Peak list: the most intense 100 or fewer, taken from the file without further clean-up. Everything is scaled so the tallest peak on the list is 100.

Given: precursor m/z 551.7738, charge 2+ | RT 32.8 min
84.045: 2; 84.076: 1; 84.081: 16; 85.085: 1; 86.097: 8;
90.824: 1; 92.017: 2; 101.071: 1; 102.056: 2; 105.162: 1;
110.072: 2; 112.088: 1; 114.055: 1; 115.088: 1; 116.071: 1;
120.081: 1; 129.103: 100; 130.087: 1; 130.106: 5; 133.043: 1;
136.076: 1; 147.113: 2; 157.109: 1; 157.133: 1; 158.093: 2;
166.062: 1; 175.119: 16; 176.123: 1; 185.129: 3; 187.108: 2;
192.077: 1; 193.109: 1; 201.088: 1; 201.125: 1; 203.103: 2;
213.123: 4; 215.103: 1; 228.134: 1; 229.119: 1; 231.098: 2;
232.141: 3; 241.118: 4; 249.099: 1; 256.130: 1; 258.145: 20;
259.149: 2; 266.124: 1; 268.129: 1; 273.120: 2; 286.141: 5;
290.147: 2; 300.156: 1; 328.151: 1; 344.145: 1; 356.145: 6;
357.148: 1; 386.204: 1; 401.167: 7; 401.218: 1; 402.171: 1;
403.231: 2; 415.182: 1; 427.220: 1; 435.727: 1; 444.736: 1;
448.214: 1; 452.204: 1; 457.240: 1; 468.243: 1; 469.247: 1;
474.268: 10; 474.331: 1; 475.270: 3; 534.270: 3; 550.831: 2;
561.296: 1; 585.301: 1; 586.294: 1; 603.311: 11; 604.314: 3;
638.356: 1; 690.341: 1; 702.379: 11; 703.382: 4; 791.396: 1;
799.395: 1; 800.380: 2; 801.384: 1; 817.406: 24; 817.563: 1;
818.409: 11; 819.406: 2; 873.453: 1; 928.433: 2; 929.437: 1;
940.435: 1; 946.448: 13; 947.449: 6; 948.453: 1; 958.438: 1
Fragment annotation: y1 +R at 175.119, y2 +D at 290.147, y3 +L at 403.231, y4 +A at 474.268, y5 +E at 603.311, y6 +V at 702.379, y7 +D at 817.406, y8 +E at 946.448, b2 +[+57.0215]-VE at 286.141, b3 +D at 401.167, b8 at 928.433, y1-H2O at 157.109, y1-NH3 at 158.093, y2-NH3 at 273.120, y3-NH3 at 386.204, y4-NH3 at 457.240, y5-H2O at 585.301, y7-H2O at 799.395, y7-NH3 at 800.380, b2-H2O at 268.129, a1 at 129.103, a2 at 258.145, int AL-CO at 157.133, int AL at 185.129, int DV-CO at 187.108, int EA at 201.088, int VE-CO at 201.125, int DV at 215.103, int VE at 229.119, int VEA at 300.156, int EDV at 344.145, int DVEA at 415.182, immonium E-H2O at 84.045, immonium L/I at 86.097, immonium E at 102.056, immonium R-NH3 at 112.088, a1 iso1 at 130.106, y1 iso1 at 176.123, a2 iso1 at 259.149, b3 iso1 at 402.171, y4 iso1 at 475.270, y5 iso1 at 604.314, y6 iso1 at 703.382, y7-NH3 iso1 at 801.384, y7 iso1 at 818.409, y7 iso2 at 819.406, b8 iso1 at 929.437, y8 iso1 at 947.449, y8 iso2 at 948.453
Matches: {"[+57.0215]-VEDVEALDR": "85%"}
Mods: carbamidomethylation on the N-terminus
Chemical formula: C45H75N13O19
Calculated monoisotopic mass: 1101.5302 Da
Precursor error: +2.6 ppm
Bond coverage: 8 of 8
Observed mass: 1101.533 Da

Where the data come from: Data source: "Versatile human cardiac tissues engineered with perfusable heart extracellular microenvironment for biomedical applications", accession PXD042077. organism=Sus scrofa domesticus. Proteolysis was carried out with trypsin. Measured on Q Exactive HF (HCD).